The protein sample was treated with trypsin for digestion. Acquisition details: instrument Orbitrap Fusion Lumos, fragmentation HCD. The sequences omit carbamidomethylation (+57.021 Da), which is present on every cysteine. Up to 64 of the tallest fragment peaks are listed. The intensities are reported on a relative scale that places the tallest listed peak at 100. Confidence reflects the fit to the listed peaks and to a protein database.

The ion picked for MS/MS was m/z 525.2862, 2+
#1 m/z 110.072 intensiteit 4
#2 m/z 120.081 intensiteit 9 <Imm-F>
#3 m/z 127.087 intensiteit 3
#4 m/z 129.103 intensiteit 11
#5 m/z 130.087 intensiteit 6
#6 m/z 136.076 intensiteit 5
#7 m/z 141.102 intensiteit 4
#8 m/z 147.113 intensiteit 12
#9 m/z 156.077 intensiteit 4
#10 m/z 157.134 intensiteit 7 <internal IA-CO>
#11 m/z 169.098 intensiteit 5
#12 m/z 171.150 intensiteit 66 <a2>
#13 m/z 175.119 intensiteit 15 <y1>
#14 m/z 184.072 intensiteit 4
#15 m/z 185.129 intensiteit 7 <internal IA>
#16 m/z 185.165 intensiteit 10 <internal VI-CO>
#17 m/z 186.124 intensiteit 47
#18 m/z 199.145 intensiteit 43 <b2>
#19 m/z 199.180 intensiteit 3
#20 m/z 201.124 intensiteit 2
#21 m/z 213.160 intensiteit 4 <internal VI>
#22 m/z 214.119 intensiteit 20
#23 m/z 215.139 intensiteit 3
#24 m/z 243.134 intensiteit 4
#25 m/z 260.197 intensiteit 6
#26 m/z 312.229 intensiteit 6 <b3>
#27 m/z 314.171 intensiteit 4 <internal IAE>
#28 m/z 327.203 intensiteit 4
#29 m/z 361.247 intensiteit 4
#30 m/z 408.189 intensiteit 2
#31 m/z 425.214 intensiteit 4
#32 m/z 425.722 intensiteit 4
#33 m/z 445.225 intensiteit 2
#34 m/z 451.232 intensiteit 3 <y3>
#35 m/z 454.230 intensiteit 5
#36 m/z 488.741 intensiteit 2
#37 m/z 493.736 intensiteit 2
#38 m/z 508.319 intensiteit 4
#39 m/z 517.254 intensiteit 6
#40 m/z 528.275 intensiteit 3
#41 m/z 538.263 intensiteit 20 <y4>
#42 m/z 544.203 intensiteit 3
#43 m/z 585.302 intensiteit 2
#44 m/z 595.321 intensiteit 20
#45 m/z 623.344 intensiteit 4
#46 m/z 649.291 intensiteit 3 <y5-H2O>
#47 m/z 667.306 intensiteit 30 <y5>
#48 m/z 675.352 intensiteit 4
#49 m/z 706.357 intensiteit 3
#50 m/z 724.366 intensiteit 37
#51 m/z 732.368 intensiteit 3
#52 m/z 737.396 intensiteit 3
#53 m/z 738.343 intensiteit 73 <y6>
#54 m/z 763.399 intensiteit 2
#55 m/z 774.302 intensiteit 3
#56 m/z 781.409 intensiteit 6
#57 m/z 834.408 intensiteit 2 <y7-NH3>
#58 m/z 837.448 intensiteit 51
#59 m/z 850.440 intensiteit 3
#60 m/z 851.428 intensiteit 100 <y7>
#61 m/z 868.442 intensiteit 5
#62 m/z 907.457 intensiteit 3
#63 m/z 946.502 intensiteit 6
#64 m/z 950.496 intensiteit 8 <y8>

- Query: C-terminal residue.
  R, arginine.

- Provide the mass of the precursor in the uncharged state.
  Subtract 1.00728 from the m/z and multiply the result by 2: 1048.558 Da.

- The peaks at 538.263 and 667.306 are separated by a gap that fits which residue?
  Taking the difference yields 129.043, in agreement with glutamate (E), residue mass 129.043.

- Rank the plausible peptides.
  VVIAESFER (99%)

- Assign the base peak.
  m/z: 851.428 | Ion: y7 | Description: the last 7 residues (IAESFER), charge 1+

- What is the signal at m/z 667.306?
  Ion y5 is the peak at m/z 667.306: the last 5 residues (ESFER), charge 1+.

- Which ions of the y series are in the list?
  y1, y3, y4, y5, y6, y7 and y8.

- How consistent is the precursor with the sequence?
  The expected m/z is 525.2849, making the error +2.4 ppm.